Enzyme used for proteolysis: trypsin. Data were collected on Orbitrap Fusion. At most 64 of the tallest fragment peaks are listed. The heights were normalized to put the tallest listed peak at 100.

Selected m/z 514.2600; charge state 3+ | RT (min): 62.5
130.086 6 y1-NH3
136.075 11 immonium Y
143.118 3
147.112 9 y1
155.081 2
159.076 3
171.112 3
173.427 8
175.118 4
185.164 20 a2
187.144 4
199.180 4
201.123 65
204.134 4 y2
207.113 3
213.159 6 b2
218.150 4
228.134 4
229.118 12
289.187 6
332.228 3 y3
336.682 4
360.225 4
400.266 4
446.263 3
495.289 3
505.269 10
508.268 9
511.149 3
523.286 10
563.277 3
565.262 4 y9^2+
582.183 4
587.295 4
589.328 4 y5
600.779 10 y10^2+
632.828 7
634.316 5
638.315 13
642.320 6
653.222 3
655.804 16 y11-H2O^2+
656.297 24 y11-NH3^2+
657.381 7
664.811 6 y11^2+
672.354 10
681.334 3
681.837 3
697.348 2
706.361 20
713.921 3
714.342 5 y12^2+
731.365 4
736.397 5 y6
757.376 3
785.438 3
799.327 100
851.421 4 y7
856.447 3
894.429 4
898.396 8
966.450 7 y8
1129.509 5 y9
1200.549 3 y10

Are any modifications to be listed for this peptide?
No reportable modification.

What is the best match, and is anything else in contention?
{"IVQAYDDFEQKGK": "almost certain"}

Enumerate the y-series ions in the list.
y1, y2, y3, y5, y6, y7, y8, y9, y10, y11 and y12.